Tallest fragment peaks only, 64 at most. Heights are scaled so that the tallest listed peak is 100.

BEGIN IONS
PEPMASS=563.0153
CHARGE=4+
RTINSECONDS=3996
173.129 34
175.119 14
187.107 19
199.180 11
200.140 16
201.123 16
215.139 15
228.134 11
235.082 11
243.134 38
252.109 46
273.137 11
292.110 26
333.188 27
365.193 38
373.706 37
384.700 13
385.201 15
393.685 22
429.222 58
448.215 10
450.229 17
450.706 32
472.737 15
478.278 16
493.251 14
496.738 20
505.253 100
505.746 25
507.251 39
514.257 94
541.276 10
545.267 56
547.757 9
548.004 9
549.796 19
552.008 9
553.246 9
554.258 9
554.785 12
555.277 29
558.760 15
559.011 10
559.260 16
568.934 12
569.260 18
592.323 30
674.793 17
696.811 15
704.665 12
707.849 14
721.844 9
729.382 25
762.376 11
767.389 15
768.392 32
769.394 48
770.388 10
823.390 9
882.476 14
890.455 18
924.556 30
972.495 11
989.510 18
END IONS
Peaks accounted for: 175.12 y1, 235.08 b2-NH3, 252.11 b2, 273.14 y5++, 333.19 y3, 365.19 b3, 429.22 b7++, 448.22 y4, 472.74 b8++, 478.28 b4, 493.25 internal-INHQ, 514.26 b9-H2O++, 545.27 y5, 553.25 y14+++, 558.76 precursor-NH3++++, 559.01 precursor-NH3++++ iso1, 559.26 precursor-NH3++++ iso2, 568.93 b14+++, 592.32 b5, 696.81 y12++, 704.67 y18+++, 729.38 b6
Interpretation: HNLINHQSTVFLFDPDTGR with a calcium ion in place of two protons (+37.947 Da) (unlocalised)
Probability correct: 90%
From protein: Iminosuccinate reductase (bhcD, A1B8Z0); Residues: 78-96; Protein's organism: Paracoccus denitrificans; Precursor neutral mass: 2248.032 Da

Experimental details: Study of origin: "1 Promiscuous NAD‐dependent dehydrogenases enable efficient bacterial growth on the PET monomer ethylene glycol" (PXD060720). Source organism: Paracoccus denitrificans SD1. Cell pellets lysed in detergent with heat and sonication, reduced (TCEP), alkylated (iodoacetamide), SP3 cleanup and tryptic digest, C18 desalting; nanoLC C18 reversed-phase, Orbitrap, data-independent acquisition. Experimental condition: material: cells. The peptides result from digestion with trypsin. Fragmentation: HCD; instrument: Orbitrap Exploris 480.